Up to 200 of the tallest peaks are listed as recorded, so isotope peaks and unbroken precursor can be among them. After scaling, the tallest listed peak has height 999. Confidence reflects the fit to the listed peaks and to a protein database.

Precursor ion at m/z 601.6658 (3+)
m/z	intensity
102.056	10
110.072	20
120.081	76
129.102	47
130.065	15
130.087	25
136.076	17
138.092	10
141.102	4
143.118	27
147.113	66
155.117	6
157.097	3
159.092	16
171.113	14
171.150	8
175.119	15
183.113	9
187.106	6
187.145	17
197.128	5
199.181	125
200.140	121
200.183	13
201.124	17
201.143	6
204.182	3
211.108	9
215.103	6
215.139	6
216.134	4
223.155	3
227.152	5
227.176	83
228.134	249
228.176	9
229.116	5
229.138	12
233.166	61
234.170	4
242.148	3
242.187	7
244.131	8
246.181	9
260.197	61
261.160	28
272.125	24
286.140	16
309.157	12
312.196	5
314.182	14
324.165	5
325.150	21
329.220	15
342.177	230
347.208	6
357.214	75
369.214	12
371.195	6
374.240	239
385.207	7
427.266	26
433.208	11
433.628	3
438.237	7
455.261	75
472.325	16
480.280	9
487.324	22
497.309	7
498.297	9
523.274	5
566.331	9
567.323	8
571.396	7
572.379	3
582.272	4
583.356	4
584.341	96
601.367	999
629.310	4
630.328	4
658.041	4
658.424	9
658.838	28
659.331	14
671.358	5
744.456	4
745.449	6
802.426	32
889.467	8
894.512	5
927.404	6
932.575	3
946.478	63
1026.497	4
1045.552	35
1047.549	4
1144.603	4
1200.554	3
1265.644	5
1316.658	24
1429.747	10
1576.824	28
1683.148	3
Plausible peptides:
#1 ILFIGDVVGSPGRDMVK [99%]
PTMs: none | Error: -0.3 ppm | Intensity explained: 29% | Organism: Bacillus subtilis
Peak assignments: 120.081 Imm-F | 129.102 y1-H2O | 130.087 y1-NH3 | 147.113 y1 | 199.181 a2 | 200.183 a2 isotope | 227.176 b2 | 228.176 b2 isotope | 244.131 VGS internal | 246.181 y2 | 272.125 GDV internal | 286.140 IGD internal | 371.195 GDVV internal | 374.240 b3 | 385.207 IGDV internal | 433.208 FIGD internal | 487.324 b4 | 523.274 y10++ | 630.328 y12++ | 658.838 y13++ | 802.426 y7 | 889.467 y8 | 946.478 y9 | 1045.552 y10 | 1144.603 y11 | 1316.658 y13 | 1429.747 y14 | 1576.824 y15

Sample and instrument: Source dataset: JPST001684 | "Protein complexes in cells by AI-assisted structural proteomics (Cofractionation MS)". Organism: Bacillus subtilis subsp. subtilis str. 168. Sample conditions: strain: 168. The proteins underwent trypsin digestion. Instrument | Q Exactive.